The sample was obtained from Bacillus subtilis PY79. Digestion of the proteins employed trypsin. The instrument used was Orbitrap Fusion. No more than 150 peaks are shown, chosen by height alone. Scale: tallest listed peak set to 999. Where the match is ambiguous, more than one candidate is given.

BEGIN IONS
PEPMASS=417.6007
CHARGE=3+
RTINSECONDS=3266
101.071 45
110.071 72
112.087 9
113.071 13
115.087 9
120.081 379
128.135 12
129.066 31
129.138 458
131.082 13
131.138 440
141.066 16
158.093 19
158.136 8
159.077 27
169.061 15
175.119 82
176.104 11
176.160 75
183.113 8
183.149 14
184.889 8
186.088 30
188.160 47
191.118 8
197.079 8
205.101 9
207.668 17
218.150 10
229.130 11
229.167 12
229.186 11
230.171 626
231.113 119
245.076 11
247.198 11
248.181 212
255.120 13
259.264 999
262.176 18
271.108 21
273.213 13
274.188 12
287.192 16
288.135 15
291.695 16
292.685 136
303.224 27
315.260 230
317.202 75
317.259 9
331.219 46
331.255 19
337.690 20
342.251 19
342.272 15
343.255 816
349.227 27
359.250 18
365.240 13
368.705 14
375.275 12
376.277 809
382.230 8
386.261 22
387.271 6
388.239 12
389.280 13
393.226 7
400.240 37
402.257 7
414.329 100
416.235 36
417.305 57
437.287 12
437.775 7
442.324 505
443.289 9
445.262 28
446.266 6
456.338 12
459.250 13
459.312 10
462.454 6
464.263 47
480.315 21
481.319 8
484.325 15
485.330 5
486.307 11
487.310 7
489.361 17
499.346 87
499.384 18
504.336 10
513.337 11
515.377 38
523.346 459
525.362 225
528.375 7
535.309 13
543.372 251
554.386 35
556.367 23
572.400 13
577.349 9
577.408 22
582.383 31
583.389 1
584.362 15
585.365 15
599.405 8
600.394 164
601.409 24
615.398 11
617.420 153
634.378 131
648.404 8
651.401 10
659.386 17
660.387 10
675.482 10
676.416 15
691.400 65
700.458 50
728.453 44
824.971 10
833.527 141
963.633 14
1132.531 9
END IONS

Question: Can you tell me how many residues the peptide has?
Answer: Peptide length = 7 residues.

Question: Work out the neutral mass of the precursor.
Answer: 1249.780 Da, found by subtracting 1.00728 from the m/z and multiplying the difference by 3.

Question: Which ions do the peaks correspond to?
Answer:
* 376.28 = y1 +K[TMT6plex]
* 523.35 = y2 +F
* 262.18 = y2++
* 651.40 = y3 +Q
* 343.26 = b1 +[TMT6plex]-L
* 442.32 = b2 +V
* 543.37 = b3 +T
* 600.39 = b4 +G
* 728.45 = b5 +Q
* 359.25 = y1-NH3
* 634.38 = y3-NH3
* 691.40 = y4-NH3
* 525.36 = b3-H2O
* 582.38 = b4-H2O
* 315.26 = a1
* 414.33 = a2
* 515.38 = a3
* 572.40 = a4
* 700.46 = a5
* 131.08 = TG-CO internal
* 141.07 = TG-H2O internal
* 158.09 = GQ-CO internal
* 159.08 = TG internal
* 186.09 = GQ internal
* 101.07 = imm. Q
* 120.08 = imm. F
* 230.17 = cleaved tag
* 128.14 = reporter ion
* 129.14 = reporter ion
* 131.14 = reporter ion
* 583.39 = b4-H2O isotope

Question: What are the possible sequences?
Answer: [TMT6plex]-LVTGQFK[TMT6plex] - very strong

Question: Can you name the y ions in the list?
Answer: y1, y2 and y3.

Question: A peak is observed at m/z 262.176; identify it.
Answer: The peak at m/z 262.176 is y2++: the last 2 residues (FK), charge 2+.